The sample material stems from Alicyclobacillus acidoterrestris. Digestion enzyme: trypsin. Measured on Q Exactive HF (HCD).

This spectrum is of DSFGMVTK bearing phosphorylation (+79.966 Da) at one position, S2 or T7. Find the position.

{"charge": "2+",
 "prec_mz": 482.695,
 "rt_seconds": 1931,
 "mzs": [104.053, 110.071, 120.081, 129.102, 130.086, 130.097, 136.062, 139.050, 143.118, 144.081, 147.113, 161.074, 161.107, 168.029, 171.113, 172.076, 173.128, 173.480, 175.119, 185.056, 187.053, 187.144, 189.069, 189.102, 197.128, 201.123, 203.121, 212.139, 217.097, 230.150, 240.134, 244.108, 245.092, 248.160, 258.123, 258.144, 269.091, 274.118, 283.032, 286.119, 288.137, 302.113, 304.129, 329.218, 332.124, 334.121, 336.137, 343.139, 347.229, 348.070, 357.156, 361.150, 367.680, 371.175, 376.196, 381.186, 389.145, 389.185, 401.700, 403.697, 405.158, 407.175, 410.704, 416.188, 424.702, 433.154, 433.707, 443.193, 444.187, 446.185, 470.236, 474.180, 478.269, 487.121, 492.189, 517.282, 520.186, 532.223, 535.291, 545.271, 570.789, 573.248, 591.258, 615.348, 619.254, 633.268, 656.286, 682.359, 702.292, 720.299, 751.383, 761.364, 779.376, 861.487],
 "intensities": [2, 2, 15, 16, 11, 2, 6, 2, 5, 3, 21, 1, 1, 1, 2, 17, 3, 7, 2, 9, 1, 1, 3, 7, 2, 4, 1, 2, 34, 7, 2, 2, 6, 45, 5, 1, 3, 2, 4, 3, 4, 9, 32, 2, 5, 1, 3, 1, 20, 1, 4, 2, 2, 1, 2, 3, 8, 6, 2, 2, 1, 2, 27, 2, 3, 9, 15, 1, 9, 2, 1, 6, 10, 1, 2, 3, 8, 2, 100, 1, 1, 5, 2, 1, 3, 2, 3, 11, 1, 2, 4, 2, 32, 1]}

Ion evidence (y2+ at 248.160, y3+ at 347.229 and y5+ at 535.291) fits S2, not T7. With the modification at S2, the peptide reads DS[+79.9663]FGMVTK.

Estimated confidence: 99%
Explained peaks:
| m/z | ion |
|---|---|
| 147.113 | y1+ |
| 248.160 | y2+ |
| 347.229 | y3+ |
| 478.269 | y4+ |
| 535.291 | y5+ |
| 682.359 | y6+ |
| 283.032 | b2+ |
| 487.121 | b4+ |
| 129.102 | y1-H2O+ |
| 130.086 | y1-NH3+ |
| 230.150 | y2-H2O+ |
| 329.218 | y3-H2O+ |
| 517.282 | y5-H2O+ |
| 751.383 | y7-H3PO4+ |
| 376.196 | y7-H3PO4++ |
| 185.056 | b2-H3PO4+ |
| 332.124 | b3-H3PO4+ |
| 389.145 | b4-H3PO4+ |
| 520.186 | b5-H3PO4+ |
| 619.254 | b6-H3PO4+ |
| 720.299 | b7-H3PO4+ |
| 433.707 | prec-H3PO4++ |
| 474.180 | prec-NH3++ |
| 161.074 | GM-CO internal |
| 173.128 | VT-CO internal |
| 189.069 | GM internal |
| 201.123 | VT internal |
| 288.137 | GMV internal |
| 336.137 | FGM internal |
| 389.185 | GMVT internal |
| 104.053 | immonium M |
| 120.081 | immonium F |